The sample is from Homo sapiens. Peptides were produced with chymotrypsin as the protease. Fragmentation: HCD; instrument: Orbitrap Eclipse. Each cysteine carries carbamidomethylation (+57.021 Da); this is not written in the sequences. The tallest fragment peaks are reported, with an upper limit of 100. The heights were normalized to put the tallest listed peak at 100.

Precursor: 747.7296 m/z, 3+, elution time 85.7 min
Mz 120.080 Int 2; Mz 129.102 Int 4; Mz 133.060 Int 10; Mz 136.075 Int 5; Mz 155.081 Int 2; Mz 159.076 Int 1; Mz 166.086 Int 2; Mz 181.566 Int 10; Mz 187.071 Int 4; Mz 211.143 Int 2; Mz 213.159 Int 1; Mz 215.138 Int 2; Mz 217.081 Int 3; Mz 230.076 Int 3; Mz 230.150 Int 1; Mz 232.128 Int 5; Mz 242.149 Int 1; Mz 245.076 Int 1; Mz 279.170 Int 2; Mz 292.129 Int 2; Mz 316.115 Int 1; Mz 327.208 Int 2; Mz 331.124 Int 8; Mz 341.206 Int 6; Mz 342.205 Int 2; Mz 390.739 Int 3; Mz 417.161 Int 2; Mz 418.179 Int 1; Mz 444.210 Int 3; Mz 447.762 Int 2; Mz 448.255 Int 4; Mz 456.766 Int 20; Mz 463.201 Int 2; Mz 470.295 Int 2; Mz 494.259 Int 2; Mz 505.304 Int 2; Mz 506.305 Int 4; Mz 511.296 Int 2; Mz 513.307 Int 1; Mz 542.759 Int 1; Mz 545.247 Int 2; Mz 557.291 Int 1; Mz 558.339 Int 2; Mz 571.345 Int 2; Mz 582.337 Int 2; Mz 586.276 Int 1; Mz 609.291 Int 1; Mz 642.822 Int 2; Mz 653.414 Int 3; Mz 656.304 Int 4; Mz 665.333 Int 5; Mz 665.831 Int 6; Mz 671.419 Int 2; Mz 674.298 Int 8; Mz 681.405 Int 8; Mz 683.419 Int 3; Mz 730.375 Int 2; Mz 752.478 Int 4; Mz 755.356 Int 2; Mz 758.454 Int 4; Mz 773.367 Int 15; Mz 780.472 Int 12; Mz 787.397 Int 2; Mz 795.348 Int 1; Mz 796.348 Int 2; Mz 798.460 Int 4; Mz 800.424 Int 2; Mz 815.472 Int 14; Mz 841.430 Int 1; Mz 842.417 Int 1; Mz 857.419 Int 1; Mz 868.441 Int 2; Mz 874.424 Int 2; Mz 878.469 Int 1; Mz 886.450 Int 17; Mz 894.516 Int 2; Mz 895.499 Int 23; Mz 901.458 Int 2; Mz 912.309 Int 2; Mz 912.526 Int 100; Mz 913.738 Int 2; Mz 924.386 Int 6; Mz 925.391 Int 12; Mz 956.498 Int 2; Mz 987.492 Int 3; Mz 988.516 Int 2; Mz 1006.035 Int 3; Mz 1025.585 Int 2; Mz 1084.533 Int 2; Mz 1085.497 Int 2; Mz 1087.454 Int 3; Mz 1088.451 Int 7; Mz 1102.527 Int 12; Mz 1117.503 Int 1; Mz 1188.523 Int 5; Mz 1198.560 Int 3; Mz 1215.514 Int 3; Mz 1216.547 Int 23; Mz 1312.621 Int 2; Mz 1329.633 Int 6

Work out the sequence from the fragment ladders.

Converting the precursor at m/z 747.7296 (3+) to neutral mass gives 2240.167 Da.

y series, read from the C-terminus, starting from water plus a proton (19.018):
y1 133.060: +114.042 = N
y2 232.128: +99.068 = V
y? 558.339: +326.211 = unidentified residues
y? 671.419: +113.080 = L/I
y? 758.454: +87.035 = S
y? 815.472: +57.018 = G
y? 912.526: +97.054 = P
Intact peptide (MH+) less the final y ion: 1328.65 = unidentified residues

From the N-terminus, the b series, with one proton (1.007) as its origin:
b? 187.071: +186.064 = possibly W, or A + D, or E + G (order not shown)
b? 316.115: +129.044 = E
b? 417.161: +101.046 = T
b? 545.247: +128.086 = K
b? 674.298: +129.051 = E
b? 773.367: +99.069 = V
b? 886.450: +113.083 = L/I
b? 987.492: +101.042 = T
b? 1102.527: +115.035 = D

Given the precursor mass, the b ion at 1102.527 and the y ion at 912.526 break bonds that are 227.13 apart: possibly A + R, or L/I + N, or Q + V (order not shown)

So far the sequence reads [186.064 Da]ETKEVLTD[227.13 Da]PGSL[326.211 Da]VN, with masses in place of the unread parts. I and L are not distinguished.

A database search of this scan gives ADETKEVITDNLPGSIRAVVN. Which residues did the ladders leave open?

AD weighs 186.064, for the gap of 186.064.
NL weighs 227.127, for the gap of 227.13.
RAV weighs 326.207, for the gap of 326.211.
Calculated mass 2240.165 Da; observed 2240.167 Da.

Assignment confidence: almost certain, 99%
Ion assignments: 133.060 -> y1, 232.128 -> y2, 558.339 -> y5, 671.419 -> y6, 758.454 -> y7, 815.472 -> y8, 912.526 -> y9, 456.766 -> y9^2+, 513.307 -> y10^2+, 187.071 -> b2, 316.115 -> b3, 417.161 -> b4, 545.247 -> b5, 674.298 -> b6, 773.367 -> b7, 886.450 -> b8, 987.492 -> b9, 494.259 -> b9^2+, 1102.527 -> b10, 1216.547 -> b11, 1329.633 -> b12, 665.333 -> b12^2+, 842.417 -> b16^2+, 798.460 -> y8-NH3, 894.516 -> y9-H2O, 895.499 -> y9-NH3, 447.762 -> y9-H2O^2+, 448.255 -> y9-NH3^2+, 755.356 -> b7-H2O, 868.441 -> b8-H2O, 1084.533 -> b10-H2O, 1085.497 -> b10-NH3, 542.759 -> b10-H2O^2+, 1198.560 -> b11-H2O, 1312.621 -> b12-NH3, 159.076 -> a2, 155.081 -> int. PG, 211.143 -> int. LP, 213.159 -> int. VI, 215.138 -> int. IT, 217.081 -> int. TD, 230.076 -> int. DN, 230.150 -> int. TK, 245.076 -> int. DE, 331.124 -> int. TDN, 444.210 -> int. ITDN, 470.295 -> int. KEVI, 511.296 -> int. PGSIR, 582.337 -> int. PGSIRA, 665.831 -> b12^2+ 13C